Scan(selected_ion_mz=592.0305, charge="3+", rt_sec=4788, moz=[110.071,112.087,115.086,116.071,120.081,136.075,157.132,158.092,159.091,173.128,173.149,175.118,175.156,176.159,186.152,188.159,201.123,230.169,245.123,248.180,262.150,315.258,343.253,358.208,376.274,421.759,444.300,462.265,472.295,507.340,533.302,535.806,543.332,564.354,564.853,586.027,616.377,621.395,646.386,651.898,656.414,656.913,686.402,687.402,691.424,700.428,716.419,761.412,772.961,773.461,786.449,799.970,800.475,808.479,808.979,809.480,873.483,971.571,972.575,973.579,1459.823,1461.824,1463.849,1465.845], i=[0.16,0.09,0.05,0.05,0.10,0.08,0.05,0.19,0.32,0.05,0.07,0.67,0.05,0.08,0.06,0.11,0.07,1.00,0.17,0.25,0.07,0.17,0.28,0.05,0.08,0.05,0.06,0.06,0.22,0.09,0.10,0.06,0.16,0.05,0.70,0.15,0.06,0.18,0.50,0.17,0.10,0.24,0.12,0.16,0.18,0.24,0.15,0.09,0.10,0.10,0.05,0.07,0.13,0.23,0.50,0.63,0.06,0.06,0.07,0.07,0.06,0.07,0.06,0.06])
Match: [+229.1629]-LEALK[+229.1629]DLASLSR (confidence 0.99)
Modifications: a TMT 6/10/11-plex tag on the N-terminus and a TMT 6/10/11-plex tag on K5 | Theoretical neutral mass: 1773.0766 Da | Error: -3.9 ppm | Intensity explained: 59% | Bond coverage: 11 of 11 | Protein match: Engulfment and cell motility protein 1 (Elmo1, Q8BPU7) | Organism: Mus musculus
Labelled peaks: {"112.087": "immonium R-NH3", "158.092": "y1-NH3", "173.128": "int SL-CO", "175.118": "y1", "201.123": "int SL", "230.169": "tag ion", "245.123": "y2-NH3", "262.150": "y2", "315.258": "a1", "343.253": "b1", "358.208": "y3-NH3", "444.300": "a2", "462.265": "y4", "472.295": "b2", "507.340": "b5++", "533.302": "y5", "543.332": "b3", "564.853": "b6++", "586.027": "parent-H2O+++", "616.377": "y9++", "621.395": "b7++", "646.386": "y6", "651.898": "y10++", "656.414": "b4", "656.913": "b8++", "691.424": "b9-H2O++", "700.428": "b9++", "716.419": "y11++", "761.412": "y7"}

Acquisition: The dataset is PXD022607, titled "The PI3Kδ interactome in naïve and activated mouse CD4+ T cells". The sample derives from Mus musculus. Sample details: material: CD4+ T cell blasts; extract: streptavidin affinity purification; mixed: p110δ-AviTag vs control pull-down, unstimulated vs TCR-stimulated. The digestion used trypsin. Instrument: Q Exactive Plus; fragmentation: HCD.